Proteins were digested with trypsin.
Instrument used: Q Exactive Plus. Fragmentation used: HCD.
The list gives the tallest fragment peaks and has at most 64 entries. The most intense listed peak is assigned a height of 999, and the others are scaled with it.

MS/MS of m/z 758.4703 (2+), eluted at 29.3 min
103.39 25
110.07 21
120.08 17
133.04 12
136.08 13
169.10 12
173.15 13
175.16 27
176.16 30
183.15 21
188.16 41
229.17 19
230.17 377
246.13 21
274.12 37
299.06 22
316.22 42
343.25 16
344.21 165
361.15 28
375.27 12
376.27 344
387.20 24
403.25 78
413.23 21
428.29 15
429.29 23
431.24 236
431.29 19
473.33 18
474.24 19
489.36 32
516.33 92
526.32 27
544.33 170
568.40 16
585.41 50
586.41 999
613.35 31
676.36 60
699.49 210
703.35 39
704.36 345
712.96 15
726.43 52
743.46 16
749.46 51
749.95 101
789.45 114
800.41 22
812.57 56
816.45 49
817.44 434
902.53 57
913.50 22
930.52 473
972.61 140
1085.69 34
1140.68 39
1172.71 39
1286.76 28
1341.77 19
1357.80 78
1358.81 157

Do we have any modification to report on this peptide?
Affirmative: a TMT 6/10/11-plex tag on the N-terminus, carbamidomethylation on C4 and a TMT 6/10/11-plex tag on K9.

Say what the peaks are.
376.27 [y1] | 489.36 [y2] | 586.41 [y3] | 699.49 [y4] | 812.57 [y5] | 972.61 [y6] | 1085.69 [y7] | 344.21 [b1] | 431.24 [b2] | 544.33 [b3] | 704.36 [b4] | 817.44 [b5] | 930.52 [b6] | 568.40 [y3-H2O] | 413.23 [b2-H2O] | 526.32 [b3-H2O] | 800.41 [b5-NH3] | 913.50 [b6-NH3] | 316.22 [a1] | 403.25 [a2] | 516.33 [a3] | 676.36 [a4] | 789.45 [a5] | 902.53 [a6] | 749.46 [precursor-H2O²⁺] | 749.95 [precursor-NH3²⁺] | 246.13 [int. IC(cam)-CO] | 274.12 [int. IC(cam)] | 361.15 [int. SIC(cam)] | 387.20 [int. IC(cam)I] | 474.24 [int. SIC(cam)I] | 133.04 [Imm-C(cam)] | 230.17 [whole tag]

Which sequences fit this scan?
- (tmt)-NSIC(cam)IIPLK(tmt) 0.99

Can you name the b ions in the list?
b1, b2, b3, b4, b5 and b6.

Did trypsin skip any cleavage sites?
No site was missed.

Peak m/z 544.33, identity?
m/z 544.33 is assigned as b3, that is, the first 3 residues (NSI), charge 1+.

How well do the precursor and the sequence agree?
The calculated m/z comes out at 758.4703, for an error of 0.0 ppm.